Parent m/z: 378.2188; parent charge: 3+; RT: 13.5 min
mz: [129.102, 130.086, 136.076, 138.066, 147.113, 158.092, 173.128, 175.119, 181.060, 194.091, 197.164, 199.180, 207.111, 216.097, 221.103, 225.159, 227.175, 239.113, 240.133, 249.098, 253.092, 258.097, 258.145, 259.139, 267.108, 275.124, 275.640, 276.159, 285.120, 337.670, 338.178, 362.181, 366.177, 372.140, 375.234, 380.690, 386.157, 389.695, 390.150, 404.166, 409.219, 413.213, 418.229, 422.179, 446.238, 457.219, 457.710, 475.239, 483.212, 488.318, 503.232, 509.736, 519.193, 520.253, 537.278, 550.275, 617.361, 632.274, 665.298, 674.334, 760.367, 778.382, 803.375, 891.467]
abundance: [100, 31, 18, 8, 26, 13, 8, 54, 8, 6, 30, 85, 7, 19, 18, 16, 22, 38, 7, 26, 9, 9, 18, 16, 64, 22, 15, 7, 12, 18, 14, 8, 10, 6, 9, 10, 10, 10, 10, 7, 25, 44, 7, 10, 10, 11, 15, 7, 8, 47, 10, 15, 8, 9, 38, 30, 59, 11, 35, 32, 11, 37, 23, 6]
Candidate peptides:
1) KLIIDHHEK	very strong
Modified residues: none
Molecular formula: C51H85N15O14
Theoretical neutral mass: 1131.6400 Da
Precursor mass error: -4.8 ppm
Explained intensity: 35%
Bond coverage: 6 of 8
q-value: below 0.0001
Source protein: Dynein regulatory complex subunit 2 (Ccdc65, Q8VHI7)
Protein's organism: Mus musculus
What each peak is:
  147.113 y1
  413.213 y3
  207.111 y3 2+
  550.275 y4
  275.640 y4 2+
  665.298 y5
  778.382 y6
  389.695 y6 2+
  891.467 y7
  446.238 y7 2+
  129.102 y1-H2O
  130.086 y1-NH3
  258.145 y2-H2O
  760.367 y6-H2O
  380.690 y6-H2O 2+
  225.159 b2-NH3
  366.177 int. IDH
  386.157 int. HHE-H2O
  390.150 int. DHH
  404.166 int. HHE
  503.232 int. IDHH
  519.193 int. DHHE

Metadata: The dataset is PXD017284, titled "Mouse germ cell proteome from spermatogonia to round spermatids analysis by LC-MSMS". Origin (species): Mus musculus. The sample: material: male germ cells; time: round spermatids; fraction: fraction 1. Enzymatic digestion was performed using trypsin. Instrument: Q Exactive HF, HCD.